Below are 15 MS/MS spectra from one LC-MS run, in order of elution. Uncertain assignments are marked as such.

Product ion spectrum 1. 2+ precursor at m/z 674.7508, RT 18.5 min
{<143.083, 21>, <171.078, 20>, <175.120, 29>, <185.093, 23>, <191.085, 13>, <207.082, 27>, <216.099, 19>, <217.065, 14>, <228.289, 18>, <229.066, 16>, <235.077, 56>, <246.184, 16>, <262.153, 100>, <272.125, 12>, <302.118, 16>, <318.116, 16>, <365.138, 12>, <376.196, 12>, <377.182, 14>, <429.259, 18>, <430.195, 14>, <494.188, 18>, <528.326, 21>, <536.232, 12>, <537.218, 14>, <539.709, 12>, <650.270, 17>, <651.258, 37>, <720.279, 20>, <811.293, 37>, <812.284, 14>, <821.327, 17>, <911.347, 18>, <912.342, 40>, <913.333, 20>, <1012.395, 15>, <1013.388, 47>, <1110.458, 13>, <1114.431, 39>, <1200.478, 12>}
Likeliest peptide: M[Oxidation]STTTC[Carbamidomethyl]NC[Carbamidomethyl]N[Deamidated]SR
Match probability: 70%
Alternative assignments: M[Oxidation]STTTC[Carbamidomethyl]N[Deamidated]C[Carbamidomethyl]NSR (30%)
Annotated peaks for the leading candidate:
175.120	y1
262.153	y2
377.182	y3
537.218	y4
651.258	y5
811.293	y6
912.342	y7
1013.388	y8
1114.431	y9
235.077	b2
171.078	b2-CH4SO
217.065	b2-H2O
272.125	b3-CH4SO
318.116	b3-H2O
207.082	a2

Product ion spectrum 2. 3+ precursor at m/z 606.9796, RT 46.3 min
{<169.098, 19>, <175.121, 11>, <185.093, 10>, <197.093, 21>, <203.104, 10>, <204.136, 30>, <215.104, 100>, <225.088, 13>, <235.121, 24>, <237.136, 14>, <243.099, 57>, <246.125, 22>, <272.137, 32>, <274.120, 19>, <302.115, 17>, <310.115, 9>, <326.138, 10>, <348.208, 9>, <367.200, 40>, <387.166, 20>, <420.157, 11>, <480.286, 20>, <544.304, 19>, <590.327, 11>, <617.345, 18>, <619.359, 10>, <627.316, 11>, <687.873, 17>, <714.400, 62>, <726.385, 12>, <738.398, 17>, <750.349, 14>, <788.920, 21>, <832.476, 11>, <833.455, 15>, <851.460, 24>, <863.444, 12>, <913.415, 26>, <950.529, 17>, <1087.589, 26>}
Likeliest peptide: [Acetyl]-AETTSTVHVHPHLYGK
Match probability: 85%
Annotated peaks:
204.136	y2
367.200	y3
480.286	y4
617.345	y5
714.400	y6
851.460	y7
950.529	y8
1087.589	y9
544.304	y9^2
687.873	y12^2
738.398	y13^2
788.920	y14^2
243.099	b2
225.088	b2-H2O
326.138	b3-H2O
215.104	a2
185.093	int. TT-H2O
203.104	int. TT
235.121	int. HP
237.136	int. VH
348.208	int. PHL

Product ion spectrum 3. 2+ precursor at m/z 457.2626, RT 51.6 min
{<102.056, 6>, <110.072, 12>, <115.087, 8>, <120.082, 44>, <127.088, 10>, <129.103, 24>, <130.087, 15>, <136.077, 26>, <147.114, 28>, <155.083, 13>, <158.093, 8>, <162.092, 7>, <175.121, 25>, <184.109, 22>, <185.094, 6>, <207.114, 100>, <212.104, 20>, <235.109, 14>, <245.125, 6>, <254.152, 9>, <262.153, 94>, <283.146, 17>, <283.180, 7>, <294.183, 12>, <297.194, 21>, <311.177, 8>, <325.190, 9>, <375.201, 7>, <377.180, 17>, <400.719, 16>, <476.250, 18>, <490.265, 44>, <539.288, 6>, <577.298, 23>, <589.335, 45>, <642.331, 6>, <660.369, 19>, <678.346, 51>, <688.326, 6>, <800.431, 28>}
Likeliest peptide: LGT[Dehydrated]AVLDSR
Match probability: 85%
Annotated peaks:
175.121	y1
262.153	y2
377.180	y3
490.265	y4
589.335	y5
660.369	y6
800.431	y8
400.719	y8^2
254.152	b3
325.190	b4
158.093	y1-NH3
245.125	y2-NH3
297.194	a4
212.104	int. GT[Dehydrated]A

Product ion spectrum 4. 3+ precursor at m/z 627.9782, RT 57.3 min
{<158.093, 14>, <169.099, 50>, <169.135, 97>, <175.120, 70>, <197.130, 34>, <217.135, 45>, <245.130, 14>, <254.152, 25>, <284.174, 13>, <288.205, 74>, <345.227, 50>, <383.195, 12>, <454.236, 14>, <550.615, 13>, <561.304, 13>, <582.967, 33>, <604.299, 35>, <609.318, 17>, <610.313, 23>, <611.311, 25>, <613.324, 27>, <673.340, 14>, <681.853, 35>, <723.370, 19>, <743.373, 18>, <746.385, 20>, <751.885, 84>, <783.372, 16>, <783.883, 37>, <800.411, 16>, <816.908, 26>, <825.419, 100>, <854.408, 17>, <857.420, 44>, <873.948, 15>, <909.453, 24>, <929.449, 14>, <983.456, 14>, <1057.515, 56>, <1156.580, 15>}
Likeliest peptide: APFGMHFK[Carbamidomethyl]YGQSGEIR
Match probability: 25%
Alternative assignments: APFGMH[Carbamidomethyl]FKYGQSGEIR (15%)
Annotated peaks for the leading candidate:
175.120	y1
288.205	y2
561.304	y5
746.385	y7
909.453	y8
783.883	y13^2
857.420	y14^2
604.299	y15^3
169.099	b2
854.408	b15^2
158.093	y1-NH3

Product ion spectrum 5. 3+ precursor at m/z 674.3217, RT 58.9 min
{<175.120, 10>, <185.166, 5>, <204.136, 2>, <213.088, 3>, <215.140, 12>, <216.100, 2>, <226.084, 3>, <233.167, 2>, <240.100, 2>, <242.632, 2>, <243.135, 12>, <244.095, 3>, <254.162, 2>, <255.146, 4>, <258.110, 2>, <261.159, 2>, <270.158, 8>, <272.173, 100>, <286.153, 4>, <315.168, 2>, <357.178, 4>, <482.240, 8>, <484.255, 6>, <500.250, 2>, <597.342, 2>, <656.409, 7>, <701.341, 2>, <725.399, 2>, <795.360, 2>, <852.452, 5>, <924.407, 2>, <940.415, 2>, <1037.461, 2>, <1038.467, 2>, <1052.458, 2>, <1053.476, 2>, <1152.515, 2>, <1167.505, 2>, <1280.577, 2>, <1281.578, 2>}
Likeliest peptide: LENPQH[Oxidation]GNFNEQLPDPR
Match probability: 45%
Alternative assignments: LENP[Oxidation]QHGNFNEQLPDPR (25%)
Annotated peaks for the leading candidate:
175.120	y1
272.173	y2
484.255	y4
242.632	y4^2
597.342	y5
725.399	y6
243.135	b2
357.178	b3
1053.476	b9
254.162	y2-H2O
255.146	y2-NH3
215.140	a2
213.088	int. PD
216.100	int. EN-CO
226.084	int. EN-H2O
240.100	int. EQ-H2O
244.095	int. EN
258.110	int. EQ

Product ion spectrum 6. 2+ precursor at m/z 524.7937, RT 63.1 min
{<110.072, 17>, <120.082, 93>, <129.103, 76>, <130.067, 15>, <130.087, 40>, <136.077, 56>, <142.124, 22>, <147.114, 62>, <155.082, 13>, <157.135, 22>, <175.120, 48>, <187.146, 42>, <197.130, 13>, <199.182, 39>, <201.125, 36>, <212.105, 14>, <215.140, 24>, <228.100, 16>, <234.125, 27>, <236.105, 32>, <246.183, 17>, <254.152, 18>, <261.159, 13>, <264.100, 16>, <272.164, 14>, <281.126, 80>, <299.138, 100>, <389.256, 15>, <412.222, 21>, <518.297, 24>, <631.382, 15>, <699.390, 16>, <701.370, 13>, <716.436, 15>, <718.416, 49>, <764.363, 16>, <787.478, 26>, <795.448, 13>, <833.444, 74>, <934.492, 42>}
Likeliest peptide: LTDSLELTR picked at isotope +1
Match probability: 99%
Annotated peaks:
175.120	y1
389.256	y3
518.297	y4
631.382	y5
718.416	y6
833.444	y7
934.492	y8
215.140	b2
197.130	b2-H2O
187.146	a2

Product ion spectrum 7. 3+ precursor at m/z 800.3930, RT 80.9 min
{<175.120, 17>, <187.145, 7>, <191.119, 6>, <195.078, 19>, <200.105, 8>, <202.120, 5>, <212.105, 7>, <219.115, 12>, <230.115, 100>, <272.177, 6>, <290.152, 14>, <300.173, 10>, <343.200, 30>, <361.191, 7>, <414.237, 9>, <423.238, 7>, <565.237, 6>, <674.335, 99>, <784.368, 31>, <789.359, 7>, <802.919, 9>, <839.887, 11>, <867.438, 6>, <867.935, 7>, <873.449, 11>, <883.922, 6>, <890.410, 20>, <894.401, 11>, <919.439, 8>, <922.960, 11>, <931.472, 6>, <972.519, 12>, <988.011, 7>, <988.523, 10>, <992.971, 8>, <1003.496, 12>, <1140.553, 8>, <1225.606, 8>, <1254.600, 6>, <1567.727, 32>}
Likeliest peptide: TQLAFAAQPSENHITDPC[Carbamidomethyl]LER picked at isotope +1
Match probability: 99%
Annotated peaks:
175.120	y1
674.335	y5
789.359	y6
890.410	y7
1003.496	y8
1140.553	y9
1254.600	y10
1567.727	y13
784.368	y13^2
883.922	y15^2
919.439	y16^2
992.971	y17^2
230.115	b2
343.200	b3
414.237	b4
839.887	y14-NH3^2
212.105	b2-H2O
202.120	a2
191.119	int. AF-CO
200.105	int. AQ
219.115	int. AF
290.152	int. AFA
361.191	int. AFAA
565.237	int. PSENH

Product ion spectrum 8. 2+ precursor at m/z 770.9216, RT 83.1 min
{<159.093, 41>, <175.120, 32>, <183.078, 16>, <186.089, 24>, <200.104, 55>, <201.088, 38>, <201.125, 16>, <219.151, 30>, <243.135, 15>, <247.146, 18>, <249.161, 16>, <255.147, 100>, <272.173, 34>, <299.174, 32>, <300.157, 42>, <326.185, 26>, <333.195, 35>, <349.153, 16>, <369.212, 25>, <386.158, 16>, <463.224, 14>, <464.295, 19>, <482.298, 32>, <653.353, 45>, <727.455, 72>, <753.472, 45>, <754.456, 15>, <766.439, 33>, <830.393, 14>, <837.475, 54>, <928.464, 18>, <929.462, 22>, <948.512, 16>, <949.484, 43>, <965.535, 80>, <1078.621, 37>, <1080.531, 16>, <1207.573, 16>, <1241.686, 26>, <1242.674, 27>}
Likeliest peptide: AQ[Deamidated]VYIQAIGNLGHR
Match probability: 85%
Annotated peaks:
175.120	y1
653.353	y6
766.439	y7
837.475	y8
965.535	y9
1078.621	y10
1241.686	y11
201.088	b2
300.157	b3
463.224	b4
948.512	y9-NH3
183.078	b2-H2O

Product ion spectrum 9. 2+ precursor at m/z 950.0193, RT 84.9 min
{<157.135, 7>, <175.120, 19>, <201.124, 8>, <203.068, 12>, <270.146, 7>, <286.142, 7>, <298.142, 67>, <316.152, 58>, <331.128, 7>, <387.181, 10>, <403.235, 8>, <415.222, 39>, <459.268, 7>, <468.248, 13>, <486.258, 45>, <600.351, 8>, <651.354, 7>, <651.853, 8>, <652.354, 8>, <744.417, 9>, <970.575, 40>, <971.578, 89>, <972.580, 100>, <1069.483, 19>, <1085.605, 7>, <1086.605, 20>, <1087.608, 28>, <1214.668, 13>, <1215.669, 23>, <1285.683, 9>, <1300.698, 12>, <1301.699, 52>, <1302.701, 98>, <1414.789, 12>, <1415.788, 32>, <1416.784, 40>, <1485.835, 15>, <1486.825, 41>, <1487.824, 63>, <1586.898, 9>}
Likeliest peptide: DSLVAISQDPATK[Carbamidomethyl]IVER
Match probability: 70%
Annotated peaks:
175.120	y1
403.235	y3
970.575	y8
1085.605	y9
1300.698	y11
203.068	b2
316.152	b3
415.222	b4
486.258	b5
298.142	b3-H2O
468.248	b5-H2O
270.146	int. PAT
331.128	int. SQD

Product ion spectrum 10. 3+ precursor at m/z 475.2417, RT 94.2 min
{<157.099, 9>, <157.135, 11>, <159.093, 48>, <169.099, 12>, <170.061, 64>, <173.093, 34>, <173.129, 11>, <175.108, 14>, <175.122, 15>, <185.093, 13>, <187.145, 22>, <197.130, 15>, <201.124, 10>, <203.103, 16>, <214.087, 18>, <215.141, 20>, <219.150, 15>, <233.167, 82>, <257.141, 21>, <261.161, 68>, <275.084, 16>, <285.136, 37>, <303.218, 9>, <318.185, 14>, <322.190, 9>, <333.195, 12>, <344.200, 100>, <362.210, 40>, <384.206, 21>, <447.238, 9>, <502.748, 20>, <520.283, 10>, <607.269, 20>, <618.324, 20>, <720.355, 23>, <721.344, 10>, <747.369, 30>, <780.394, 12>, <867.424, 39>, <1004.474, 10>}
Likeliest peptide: TAVFHFIC[Carbamidomethyl]NWK picked at isotope +1
Match probability: 99%
Annotated peaks:
333.195	y2
447.238	y3
607.269	y4
720.355	y5
867.424	y6
502.748	y7^2
173.093	b2
318.185	int. AVF
384.206	int. VFH
159.093	immonium W

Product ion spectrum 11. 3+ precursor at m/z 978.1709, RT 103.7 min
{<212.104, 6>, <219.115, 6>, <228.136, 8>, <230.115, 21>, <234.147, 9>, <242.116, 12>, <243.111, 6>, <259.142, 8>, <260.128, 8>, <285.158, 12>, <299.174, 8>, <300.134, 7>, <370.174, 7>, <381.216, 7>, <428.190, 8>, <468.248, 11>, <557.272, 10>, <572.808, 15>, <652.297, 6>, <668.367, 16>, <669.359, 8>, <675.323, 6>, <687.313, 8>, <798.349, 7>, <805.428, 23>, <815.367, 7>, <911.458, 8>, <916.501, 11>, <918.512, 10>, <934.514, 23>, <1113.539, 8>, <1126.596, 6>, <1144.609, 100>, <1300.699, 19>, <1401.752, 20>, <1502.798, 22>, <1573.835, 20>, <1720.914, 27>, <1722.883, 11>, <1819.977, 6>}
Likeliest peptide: SATQGNQQINAVFATTK[Formyl]PEIHSLSFSK
Match probability: 90%
Annotated peaks:
234.147	y2
381.216	y3
468.248	y4
668.367	y6
805.428	y7
918.512	y8
1144.609	y10
572.808	y10^2
1300.699	y11
1401.752	y12
1502.798	y13
1573.835	y14
1720.914	y15
1819.977	y16
260.128	b3
687.313	b7
815.367	b8
1113.539	b11
1126.596	y10-H2O
242.116	b3-H2O
370.174	b4-H2O
798.349	b8-NH3
212.104	int. TQ-H2O
219.115	int. FA
228.136	int. IN
230.115	int. TQ
243.111	int. NQ
285.158	int. NAV
299.174	int. INA
300.134	int. QGN
428.190	int. QGNQ

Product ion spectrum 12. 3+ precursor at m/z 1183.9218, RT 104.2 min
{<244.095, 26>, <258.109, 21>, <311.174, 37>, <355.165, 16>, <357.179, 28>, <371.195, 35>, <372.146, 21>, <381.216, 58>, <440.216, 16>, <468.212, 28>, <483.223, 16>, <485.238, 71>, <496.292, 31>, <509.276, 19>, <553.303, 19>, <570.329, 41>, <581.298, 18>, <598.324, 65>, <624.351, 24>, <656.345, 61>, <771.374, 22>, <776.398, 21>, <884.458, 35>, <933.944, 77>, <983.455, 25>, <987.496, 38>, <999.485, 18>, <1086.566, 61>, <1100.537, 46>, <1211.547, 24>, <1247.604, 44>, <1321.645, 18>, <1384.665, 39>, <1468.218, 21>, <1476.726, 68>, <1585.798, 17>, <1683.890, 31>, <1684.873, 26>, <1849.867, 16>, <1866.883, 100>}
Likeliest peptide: LQENLPNVK[Carbamidomethyl]QSFEVPEQQHFTDLDFQFSK
Match probability: 65%
Annotated peaks:
381.216	y3
509.276	y4
656.345	y5
771.374	y6
884.458	y7
999.485	y8
1100.537	y9
1247.604	y10
1384.665	y11
1866.883	y15
933.944	y15^2
1321.645	y21^2
1476.726	y24^2
371.195	b3
485.238	b4
598.324	b5
1683.890	b14
1849.867	y15-NH3
1468.218	y24-NH3^2
468.212	b4-NH3
581.298	b5-NH3
570.329	a5
244.095	int. EN
258.109	int. QE
311.174	int. PNV
355.165	int. PEQ
357.179	int. ENL
483.223	int. PEQQ
496.292	int. PNVK[Carbamidomethyl]
624.351	int. PNVK[Carbamidomethyl]Q

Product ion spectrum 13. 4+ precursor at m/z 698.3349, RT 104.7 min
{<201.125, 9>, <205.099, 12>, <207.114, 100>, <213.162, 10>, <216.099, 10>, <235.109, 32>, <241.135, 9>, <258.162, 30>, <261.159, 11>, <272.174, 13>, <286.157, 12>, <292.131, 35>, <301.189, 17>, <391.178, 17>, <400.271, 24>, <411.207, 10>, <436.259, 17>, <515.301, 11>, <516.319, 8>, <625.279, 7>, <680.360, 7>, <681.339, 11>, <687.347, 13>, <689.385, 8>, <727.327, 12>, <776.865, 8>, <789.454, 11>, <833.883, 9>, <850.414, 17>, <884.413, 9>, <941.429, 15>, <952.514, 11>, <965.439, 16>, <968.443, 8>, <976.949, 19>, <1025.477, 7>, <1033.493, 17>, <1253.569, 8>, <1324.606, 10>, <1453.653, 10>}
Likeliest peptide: SFGFWVLANTNVEAC[Carbamidomethyl]KDYGDDKPR picked at isotope +1
Match probability: 99%
Annotated peaks:
272.174	y2
400.271	y3
515.301	y4
687.347	y6
850.414	y7
965.439	y8
1253.569	y10
1324.606	y11
1453.653	y12
727.327	y12^2
776.865	y13^2
833.883	y14^2
884.413	y15^2
941.429	y16^2
976.949	y17^2
1033.493	y18^2
235.109	b2
292.131	b3
625.279	b5
968.443	y17-NH3^2
207.114	a2
205.099	int. FG
213.162	int. VL
216.099	int. NT
258.162	int. WV-CO
286.157	int. WV
391.178	int. GFW

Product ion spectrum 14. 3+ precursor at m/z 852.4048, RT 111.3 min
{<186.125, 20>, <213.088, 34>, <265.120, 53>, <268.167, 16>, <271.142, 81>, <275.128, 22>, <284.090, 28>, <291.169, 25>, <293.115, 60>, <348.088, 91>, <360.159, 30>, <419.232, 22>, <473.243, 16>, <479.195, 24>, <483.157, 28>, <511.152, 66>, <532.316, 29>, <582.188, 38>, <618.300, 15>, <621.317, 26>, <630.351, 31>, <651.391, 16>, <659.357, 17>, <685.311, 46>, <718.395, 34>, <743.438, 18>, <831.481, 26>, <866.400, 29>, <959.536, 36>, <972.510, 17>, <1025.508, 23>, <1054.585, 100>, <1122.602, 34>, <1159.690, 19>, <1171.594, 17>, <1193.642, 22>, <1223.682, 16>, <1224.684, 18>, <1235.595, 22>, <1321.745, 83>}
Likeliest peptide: LDPDFLVDFGAEPDGPALPHEM[Oxidation]R picked at isotope +1
Match probability: 40%
Annotated peaks:
685.311	y5
1235.595	y11
618.300	y11^2

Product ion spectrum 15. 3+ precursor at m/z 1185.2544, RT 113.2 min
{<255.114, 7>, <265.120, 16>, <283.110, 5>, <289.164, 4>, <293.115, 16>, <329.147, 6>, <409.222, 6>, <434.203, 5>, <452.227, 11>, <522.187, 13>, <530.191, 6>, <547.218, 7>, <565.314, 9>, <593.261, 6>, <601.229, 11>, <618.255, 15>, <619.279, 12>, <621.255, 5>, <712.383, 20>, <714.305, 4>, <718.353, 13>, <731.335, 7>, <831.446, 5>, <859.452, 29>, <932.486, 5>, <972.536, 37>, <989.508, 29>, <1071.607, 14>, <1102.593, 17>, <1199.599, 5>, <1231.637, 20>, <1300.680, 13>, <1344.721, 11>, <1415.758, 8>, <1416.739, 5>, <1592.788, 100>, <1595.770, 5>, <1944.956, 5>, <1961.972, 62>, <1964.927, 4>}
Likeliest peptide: YENDVLFFIYNREFNDALELDTIVNASGDR picked at isotope +1
Match probability: 85%
Annotated peaks:
434.203	y4
619.279	y6
718.353	y7
932.486	y9
293.115	b2
522.187	b4
621.255	b5
1964.927	b15
265.120	a2
593.261	a5

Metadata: The sample under study is from Bombyx mori. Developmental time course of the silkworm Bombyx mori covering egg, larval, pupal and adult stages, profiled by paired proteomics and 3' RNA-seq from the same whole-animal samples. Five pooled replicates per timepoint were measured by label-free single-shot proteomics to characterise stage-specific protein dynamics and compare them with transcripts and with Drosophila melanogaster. Experimental condition: material: whole animal; time: egg, freshly laid (white); stage: egg. Proteins were digested with trypsin. For these measurements the instrument was Orbitrap Exploris 480 and fragmentation was done by HCD.